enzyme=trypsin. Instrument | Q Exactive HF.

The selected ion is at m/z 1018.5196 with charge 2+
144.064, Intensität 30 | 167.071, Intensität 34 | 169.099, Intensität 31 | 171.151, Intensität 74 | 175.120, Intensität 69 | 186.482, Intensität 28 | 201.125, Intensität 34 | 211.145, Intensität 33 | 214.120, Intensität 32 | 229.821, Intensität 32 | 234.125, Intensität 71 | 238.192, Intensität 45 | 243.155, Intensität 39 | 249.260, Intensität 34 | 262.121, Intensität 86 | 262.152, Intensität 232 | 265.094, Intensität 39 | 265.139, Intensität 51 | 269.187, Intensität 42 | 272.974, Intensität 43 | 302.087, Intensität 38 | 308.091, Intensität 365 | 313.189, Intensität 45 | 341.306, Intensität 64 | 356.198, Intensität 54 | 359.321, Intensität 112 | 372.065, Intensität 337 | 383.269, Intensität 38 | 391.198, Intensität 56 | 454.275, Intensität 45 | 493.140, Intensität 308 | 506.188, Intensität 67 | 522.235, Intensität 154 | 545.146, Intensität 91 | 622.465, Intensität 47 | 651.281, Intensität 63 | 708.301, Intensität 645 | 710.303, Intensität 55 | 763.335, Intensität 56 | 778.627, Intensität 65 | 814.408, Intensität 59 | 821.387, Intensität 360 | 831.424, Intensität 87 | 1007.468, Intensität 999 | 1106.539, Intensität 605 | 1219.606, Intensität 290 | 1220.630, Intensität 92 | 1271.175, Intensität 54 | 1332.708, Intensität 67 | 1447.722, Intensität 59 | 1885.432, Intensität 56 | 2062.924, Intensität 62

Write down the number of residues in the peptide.
Number of residues: 17.

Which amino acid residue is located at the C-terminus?
Arginine, symbol R.

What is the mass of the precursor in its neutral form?
2035.025 Da, found by subtracting 1.00728 from the m/z and multiplying the difference by 2.

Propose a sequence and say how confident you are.
VVNFEDLLVWIGEMESR, 0.99

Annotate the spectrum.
{"1007.47": "y8", "708.30": "y6", "1106.54": "y9", "821.39": "y7", "1219.61": "y10", "262.15": "y2", "522.24": "y4", "262.12": "internal NF", "171.15": "a2", "234.13": "internal NF-CO", "175.12": "y1", "1332.71": "y11", "506.19": "internal NFED", "651.28": "y5", "1447.72": "y12", "391.20": "y3", "313.19": "b3", "214.12": "internal VN"}